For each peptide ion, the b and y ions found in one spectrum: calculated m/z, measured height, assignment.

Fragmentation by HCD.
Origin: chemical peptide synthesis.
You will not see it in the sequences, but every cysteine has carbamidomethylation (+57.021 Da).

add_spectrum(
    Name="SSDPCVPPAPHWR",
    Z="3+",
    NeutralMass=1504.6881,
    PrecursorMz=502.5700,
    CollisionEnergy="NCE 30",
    ions=[(175.071,7.0,"b2"),(175.119,4.0,"y1"),(249.632,2.0,"y3(2+)"),(290.098,7.0,"b3"),(298.159,21.0,"y4(2+)"),(361.198,5.0,"y2"),(382.204,12.0,"y6(2+)"),(430.730,100.0,"y7(2+)"),(480.264,4.0,"y8(2+)"),(498.257,5.0,"y3"),(547.182,4.0,"b5"),(560.279,1.0,"y9(2+)"),(595.310,30.0,"y4"),(608.806,7.0,"y10(2+)"),(646.250,6.0,"b6"),(666.347,5.0,"y5"),(763.400,28.0,"y6"),(860.453,70.0,"y7"),(959.521,9.0,"y8")]
)

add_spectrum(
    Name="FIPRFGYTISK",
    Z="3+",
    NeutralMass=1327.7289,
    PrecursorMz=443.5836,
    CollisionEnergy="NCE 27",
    ions=[(147.113,3.0,"y1"),(234.145,8.0,"y2"),(261.160,4.0,"b2"),(534.795,100.0,"y9(2+)"),(591.338,3.0,"y10(2+)")]
)

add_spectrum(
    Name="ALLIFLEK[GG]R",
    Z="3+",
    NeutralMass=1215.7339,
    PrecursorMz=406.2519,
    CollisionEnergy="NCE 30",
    ions=[(175.119,9.0,"y1"),(185.128,38.0,"b2"),(298.213,21.0,"b3"),(330.195,4.0,"y4(2+)"),(403.730,8.0,"y5(2+)"),(411.297,6.0,"b4"),(417.257,28.0,"y2"),(460.272,2.0,"y6(2+)"),(546.299,76.0,"y3"),(558.365,2.0,"b5"),(659.383,65.0,"y4"),(806.452,100.0,"y5"),(919.536,10.0,"y6")]
)

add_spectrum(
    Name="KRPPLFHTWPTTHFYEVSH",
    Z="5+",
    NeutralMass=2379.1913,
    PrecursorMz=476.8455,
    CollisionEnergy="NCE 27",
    ions=[(156.077,34.0,"y1"),(243.109,15.0,"y2"),(292.845,1.0,"b7(3+)"),(317.645,1.0,"y5(2+)"),(326.527,2.0,"b8(3+)"),(342.177,7.0,"y3"),(388.554,11.0,"b9(3+)"),(391.179,5.0,"y6(2+)"),(406.524,22.0,"y10(3+)"),(438.764,19.0,"b7(2+)"),(459.709,5.0,"y7(2+)"),(468.551,1.0,"y11(3+)"),(471.220,12.0,"y4"),(489.288,23.0,"b8(2+)"),(510.233,7.0,"y8(2+)"),(533.956,4.0,"b13(3+)"),(560.757,9.0,"y9(2+)"),(582.327,6.0,"b9(2+)"),(582.979,2.0,"b14(3+)"),(596.943,3.0,"y14(3+)"),(609.283,100.0,"y10(2+)"),(634.283,14.0,"y5"),(666.988,1.0,"y16(3+)"),(680.348,4.0,"b16(3+)"),(702.323,3.0,"y11(2+)"),(731.901,2.0,"b12(2+)"),(781.352,9.0,"y6"),(918.410,2.0,"y7")]
)

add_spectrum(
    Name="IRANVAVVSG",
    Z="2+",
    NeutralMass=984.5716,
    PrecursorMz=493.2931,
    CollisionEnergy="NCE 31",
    ions=[(163.071,44.0,"y2"),(262.140,9.0,"y3"),(277.674,2.0,"b5(2+)"),(313.193,12.0,"b6(2+)"),(362.727,7.0,"b7(2+)"),(455.272,1.0,"b4"),(455.777,3.0,"b9(2+)"),(554.341,12.0,"b5"),(625.378,44.0,"b6"),(724.446,100.0,"b7"),(823.515,34.0,"b8")]
)

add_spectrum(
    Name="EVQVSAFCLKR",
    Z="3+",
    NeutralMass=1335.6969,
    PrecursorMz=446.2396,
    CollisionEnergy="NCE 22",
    ions=[(175.119,2.0,"y1"),(229.118,5.0,"b2"),(288.668,1.0,"y4(2+)"),(357.177,2.0,"b3"),(362.202,9.0,"y5(2+)"),(397.721,14.0,"y6(2+)"),(416.298,1.0,"y3"),(441.237,100.0,"y7(2+)"),(490.771,60.0,"y8(2+)"),(554.800,35.0,"y9(2+)"),(576.329,3.0,"y4"),(604.334,1.0,"y10(2+)"),(723.397,3.0,"y5"),(794.434,2.0,"y6"),(881.466,4.0,"y7")]
)

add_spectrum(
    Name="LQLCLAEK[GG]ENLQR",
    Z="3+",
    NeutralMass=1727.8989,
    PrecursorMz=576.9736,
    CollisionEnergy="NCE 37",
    ions=[(175.119,49.0,"y1"),(242.150,91.0,"b2"),(303.178,37.0,"y2"),(355.234,11.0,"b3"),(416.262,30.0,"y3"),(451.246,9.0,"y6(2+)"),(515.265,11.0,"b4"),(530.305,78.0,"y4"),(551.286,7.0,"y8(2+)"),(628.349,3.0,"b5"),(659.347,97.0,"y5"),(687.843,6.0,"y10(2+)"),(744.385,3.0,"y11(2+)"),(901.485,63.0,"y6"),(1030.528,65.0,"y7"),(1101.565,100.0,"y8"),(1214.649,48.0,"y9"),(1374.679,12.0,"y10")]
)

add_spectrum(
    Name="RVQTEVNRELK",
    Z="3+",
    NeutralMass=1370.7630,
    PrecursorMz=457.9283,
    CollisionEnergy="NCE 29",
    ions=[(147.113,19.2,"y1"),(256.177,6.4,"b2"),(260.197,23.4,"y2"),(379.730,8.5,"y6(2+)"),(384.235,12.8,"b3"),(485.283,14.9,"b4"),(492.273,12.8,"b8(2+)"),(556.794,100.0,"b9(2+)"),(608.338,2.1,"y10(2+)"),(613.336,53.2,"b10(2+)"),(614.326,31.9,"b5"),(659.383,19.2,"y5"),(713.394,4.3,"b6"),(758.452,14.9,"y6"),(887.495,4.3,"y7")]
)

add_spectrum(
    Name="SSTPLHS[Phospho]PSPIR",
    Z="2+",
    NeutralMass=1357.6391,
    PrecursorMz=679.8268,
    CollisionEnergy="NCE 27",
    ions=[(175.119,13.0,"y1"),(385.256,11.0,"y3"),(437.203,10.0,"y7(2+)"),(486.256,5.0,"b5"),(542.271,100.0,"y9(2+)"),(569.341,44.0,"y5"),(592.795,24.0,"y10(2+)"),(623.315,11.0,"b6"),(636.311,3.0,"y11(2+)"),(736.339,16.0,"y6"),(790.313,9.0,"b7"),(873.398,12.0,"y7"),(1083.535,18.0,"y9"),(1184.535,5.0,"b11")]
)